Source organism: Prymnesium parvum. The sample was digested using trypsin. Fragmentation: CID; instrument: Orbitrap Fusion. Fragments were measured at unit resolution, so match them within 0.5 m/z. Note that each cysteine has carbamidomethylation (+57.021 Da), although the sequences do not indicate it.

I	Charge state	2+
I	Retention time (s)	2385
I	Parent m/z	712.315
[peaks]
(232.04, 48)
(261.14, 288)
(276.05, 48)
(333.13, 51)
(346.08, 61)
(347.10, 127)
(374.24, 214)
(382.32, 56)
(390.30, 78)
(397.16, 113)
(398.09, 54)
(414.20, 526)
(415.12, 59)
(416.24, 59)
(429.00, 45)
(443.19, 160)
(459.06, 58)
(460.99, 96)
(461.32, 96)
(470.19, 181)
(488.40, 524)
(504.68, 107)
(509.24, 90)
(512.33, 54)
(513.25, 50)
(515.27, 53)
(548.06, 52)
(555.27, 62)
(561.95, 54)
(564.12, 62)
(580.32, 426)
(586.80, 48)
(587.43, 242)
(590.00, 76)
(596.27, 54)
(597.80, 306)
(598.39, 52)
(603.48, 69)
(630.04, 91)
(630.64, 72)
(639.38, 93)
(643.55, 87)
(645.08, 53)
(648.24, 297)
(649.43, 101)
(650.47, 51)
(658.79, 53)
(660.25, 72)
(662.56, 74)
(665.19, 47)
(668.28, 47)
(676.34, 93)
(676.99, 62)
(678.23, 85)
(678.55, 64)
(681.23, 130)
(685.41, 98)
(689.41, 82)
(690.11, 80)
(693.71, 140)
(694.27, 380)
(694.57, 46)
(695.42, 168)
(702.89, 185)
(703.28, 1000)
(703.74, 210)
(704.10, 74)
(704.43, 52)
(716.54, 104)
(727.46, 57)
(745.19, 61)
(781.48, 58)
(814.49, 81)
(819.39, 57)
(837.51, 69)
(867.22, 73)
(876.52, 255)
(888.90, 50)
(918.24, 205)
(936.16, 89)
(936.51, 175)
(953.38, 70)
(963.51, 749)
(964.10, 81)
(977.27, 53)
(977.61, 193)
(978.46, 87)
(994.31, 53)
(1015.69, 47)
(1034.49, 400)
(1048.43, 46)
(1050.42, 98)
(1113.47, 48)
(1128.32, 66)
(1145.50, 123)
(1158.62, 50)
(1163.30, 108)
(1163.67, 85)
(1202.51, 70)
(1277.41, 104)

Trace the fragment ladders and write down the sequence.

The precursor ion at m/z 712.315 carries charge 2+, so its neutral mass is 1422.615 Da.

y-ion series, C-terminus onward, starting at 19.018 (water plus a proton):
y ion 261.14: +242.12 = a gap (could be E + L/I, or K/Q + N, in either order)
y ion 374.24: +113.10 = L/I
y ion 488.40: +114.16 = N
y ion 587.43: +99.03 = V
y ion 716.54: +129.11 = E
y ion 876.52: +159.98 = C(+57.02)
y ion 963.51: +86.99 = S
y ion 1034.49: +70.98 = A
What remains between the final y ion and the whole peptide (MH+)? 389.13 = residues not identified by this step

In the b series, reading runs from the N-terminus and begins at a proton (1.007):
b ion 390.30: +389.29 = residues not identified by this step
b ion 461.32: +71.02 = A
b ion 837.51: +376.19 = residues not identified by this step
b ion 936.51: +99.00 = V
b ion 1050.42: +113.91 = N
b ion 1163.67: +113.25 = L/I
b ion 1277.41: +113.74 = maybe N, or G + G
Between the last b ion and the whole peptide (MH+ - H2O): 128.20 = K/Q

That gives [389.29]ASCEVNL[113.74](K/Q); these steps do not settle the rest. Mass does not tell L from I, so L stands for either.

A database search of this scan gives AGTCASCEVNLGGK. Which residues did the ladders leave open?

AGTC(cam) weighs 389.137, for the gap of 389.29.
GG weighs 114.043, for the gap of 113.74.
Peptide mass: 1422.623 Da (calculated).

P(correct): 0.99
Matched peaks: 261.14: y3, 374.24: y4, 390.30: b4, 443.19: b5-H2O, 461.32: b5, 470.19: y5-H2O, 488.40: y5, 587.43: y6, 597.80: y11^2, 703.28: precursor-H2O^2, 716.54: y7, 819.39: b8-H2O, 837.51: b8, 876.52: y8, 936.51: b9, 963.51: y9, 1034.49: y10, 1050.42: b10, 1145.50: b11-H2O, 1163.67: b11, 1202.51: b12-H2O, 1277.41: b13